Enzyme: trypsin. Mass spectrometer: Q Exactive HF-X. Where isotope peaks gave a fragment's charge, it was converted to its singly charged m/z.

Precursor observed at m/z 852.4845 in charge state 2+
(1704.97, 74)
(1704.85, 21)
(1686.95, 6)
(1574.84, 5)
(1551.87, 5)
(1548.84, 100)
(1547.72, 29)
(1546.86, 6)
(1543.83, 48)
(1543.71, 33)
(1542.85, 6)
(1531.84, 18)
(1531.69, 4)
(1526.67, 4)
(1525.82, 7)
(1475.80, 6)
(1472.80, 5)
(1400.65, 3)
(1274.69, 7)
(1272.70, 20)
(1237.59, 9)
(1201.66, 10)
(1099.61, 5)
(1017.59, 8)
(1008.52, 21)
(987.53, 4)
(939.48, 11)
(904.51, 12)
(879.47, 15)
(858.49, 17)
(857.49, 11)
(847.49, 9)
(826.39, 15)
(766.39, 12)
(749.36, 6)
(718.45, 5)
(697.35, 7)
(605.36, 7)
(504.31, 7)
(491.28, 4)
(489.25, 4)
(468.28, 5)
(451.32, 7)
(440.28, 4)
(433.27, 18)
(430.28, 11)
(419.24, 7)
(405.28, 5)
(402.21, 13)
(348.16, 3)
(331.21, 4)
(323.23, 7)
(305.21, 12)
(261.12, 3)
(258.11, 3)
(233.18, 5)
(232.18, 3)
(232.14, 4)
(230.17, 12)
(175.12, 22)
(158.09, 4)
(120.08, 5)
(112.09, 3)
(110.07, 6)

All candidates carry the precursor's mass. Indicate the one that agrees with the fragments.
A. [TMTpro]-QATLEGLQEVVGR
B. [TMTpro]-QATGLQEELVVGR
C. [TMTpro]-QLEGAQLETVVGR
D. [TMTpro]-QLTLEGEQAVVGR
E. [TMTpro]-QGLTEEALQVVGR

The answer is A.

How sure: 99%
What each peak is: 175.12 -> y1, 232.14 -> y2, 331.21 -> y3, 430.28 -> y4, 857.49 -> y8, 1099.61 -> y10, 433.27 -> b1, 504.31 -> b2, 605.36 -> b3, 718.45 -> b4, 847.49 -> b5, 904.51 -> b6, 1017.59 -> b7, 1274.69 -> b9, 158.09 -> y1-NH3, 405.28 -> a1, 112.09 -> imm. R-NH3, 305.21 -> cleaved tag